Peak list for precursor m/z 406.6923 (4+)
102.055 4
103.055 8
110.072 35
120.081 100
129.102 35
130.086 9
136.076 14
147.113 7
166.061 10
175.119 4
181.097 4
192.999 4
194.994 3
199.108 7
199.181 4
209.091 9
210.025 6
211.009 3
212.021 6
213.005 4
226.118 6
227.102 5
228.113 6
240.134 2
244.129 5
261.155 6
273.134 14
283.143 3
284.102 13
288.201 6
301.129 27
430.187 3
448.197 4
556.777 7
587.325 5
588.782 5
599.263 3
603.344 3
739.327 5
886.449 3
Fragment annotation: y1 (147.113) | y2 (261.155) | y10²⁺ (588.782) | b3 (448.197) | b12²⁺ (739.327) | y1-H2O (129.102) | y1-NH3 (130.086) | y2-NH3 (244.129) | b3-H2O (430.187) | a2 (283.143) | int PE-CO (199.108) | int PE-H2O (209.091) | int PE (227.102) | int YH-CO (273.134) | int YH (301.129) | int PEKED (599.263) | imm(E) (102.055) | imm(H) (110.072) | imm(F) (120.081) | imm(Y) (136.076)
Putative IDs:
- FYHPEKEDGM(ox)LNK, probability 90%
Mods: oxidation on M10; Monoisotopic mass: 1622.7399 Da; Precursor error: +0.1 ppm; Share of listed intensity explained: 74%; Bonds covered: 3 of 12; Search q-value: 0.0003

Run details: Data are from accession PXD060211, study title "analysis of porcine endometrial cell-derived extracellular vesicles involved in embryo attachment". Sample source (organism): Sus scrofa domesticus. Sample conditions: strain: primary endometrial cells; material: extracellular vesicles from cell culture medium; medium: DMEM without fetal bovine serum. Protein digestion was performed with trypsin. MS instrument: Q Exactive.